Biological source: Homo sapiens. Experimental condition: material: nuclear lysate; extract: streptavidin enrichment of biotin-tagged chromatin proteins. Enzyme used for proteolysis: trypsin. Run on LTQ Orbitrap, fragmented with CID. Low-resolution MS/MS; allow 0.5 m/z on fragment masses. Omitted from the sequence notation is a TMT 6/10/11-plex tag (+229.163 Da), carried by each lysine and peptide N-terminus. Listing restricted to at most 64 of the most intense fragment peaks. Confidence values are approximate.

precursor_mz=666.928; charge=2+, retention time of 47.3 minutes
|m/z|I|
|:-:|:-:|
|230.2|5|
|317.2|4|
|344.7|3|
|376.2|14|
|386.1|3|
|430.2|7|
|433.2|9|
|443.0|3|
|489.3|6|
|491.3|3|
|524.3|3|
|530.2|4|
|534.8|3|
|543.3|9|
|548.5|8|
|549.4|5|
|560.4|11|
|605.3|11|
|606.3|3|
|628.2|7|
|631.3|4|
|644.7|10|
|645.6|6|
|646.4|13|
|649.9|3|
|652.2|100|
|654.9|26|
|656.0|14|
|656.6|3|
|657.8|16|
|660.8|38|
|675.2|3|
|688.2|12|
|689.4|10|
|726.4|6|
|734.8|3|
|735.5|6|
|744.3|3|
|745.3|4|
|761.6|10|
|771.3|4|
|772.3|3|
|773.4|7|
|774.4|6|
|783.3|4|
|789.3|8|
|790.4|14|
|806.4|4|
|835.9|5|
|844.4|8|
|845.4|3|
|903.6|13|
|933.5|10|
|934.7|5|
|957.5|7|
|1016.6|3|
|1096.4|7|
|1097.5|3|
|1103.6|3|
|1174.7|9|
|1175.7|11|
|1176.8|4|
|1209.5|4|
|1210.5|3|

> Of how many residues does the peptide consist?
Length: 8 residues.

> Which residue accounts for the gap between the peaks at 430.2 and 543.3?
Spacing 113.1 -> leucine or isoleucine (L/I), residue mass 113.1.

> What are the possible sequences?
SILTEAIK
Certainty: 99%

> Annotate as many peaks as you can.
317.2 [b1], 376.2 [y1], 430.2 [b2], 489.3 [y2], 543.3 [b3], 560.4 [y3], 657.8 [parent-H2O++], 689.4 [y4], 790.4 [y5], 844.4 [b6], 845.4 [b6 13C], 903.6 [y6], 957.5 [b7], 1016.6 [y7]

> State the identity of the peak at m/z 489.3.
The annotation at m/z 489.3 is y2, which stands for the last 2 residues (IK), charge 1+.

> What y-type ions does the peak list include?
y1, y2, y3, y4, y5, y6 and y7.

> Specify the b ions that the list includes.
b1, b2, b3, b6 and b7.

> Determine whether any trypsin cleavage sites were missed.
None.